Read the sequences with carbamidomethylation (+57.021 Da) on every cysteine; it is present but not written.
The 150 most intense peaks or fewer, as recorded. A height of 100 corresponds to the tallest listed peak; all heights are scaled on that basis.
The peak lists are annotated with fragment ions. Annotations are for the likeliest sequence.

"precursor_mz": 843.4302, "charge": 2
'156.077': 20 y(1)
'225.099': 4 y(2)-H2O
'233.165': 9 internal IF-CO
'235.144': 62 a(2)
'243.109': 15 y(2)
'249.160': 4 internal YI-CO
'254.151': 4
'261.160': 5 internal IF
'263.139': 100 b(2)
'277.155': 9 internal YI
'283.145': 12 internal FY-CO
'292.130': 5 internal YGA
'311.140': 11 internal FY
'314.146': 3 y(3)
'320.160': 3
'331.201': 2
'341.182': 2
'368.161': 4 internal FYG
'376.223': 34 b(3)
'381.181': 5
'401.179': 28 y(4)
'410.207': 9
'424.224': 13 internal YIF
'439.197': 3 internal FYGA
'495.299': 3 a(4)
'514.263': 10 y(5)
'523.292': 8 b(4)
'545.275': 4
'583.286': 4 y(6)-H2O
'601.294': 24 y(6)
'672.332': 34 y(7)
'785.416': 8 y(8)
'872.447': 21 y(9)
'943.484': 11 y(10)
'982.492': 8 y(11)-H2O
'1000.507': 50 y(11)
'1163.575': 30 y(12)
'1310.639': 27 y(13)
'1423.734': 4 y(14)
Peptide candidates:
#1 VYIFYGASIASLSASH [near certain]
Modified residues: none | Mass error: -0.1 ppm | Matched intensity: 95% | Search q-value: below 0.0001

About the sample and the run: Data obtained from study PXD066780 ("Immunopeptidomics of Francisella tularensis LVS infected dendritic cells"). Data were acquired on peptides that had not been treated with a protease. Data were collected on Q Exactive.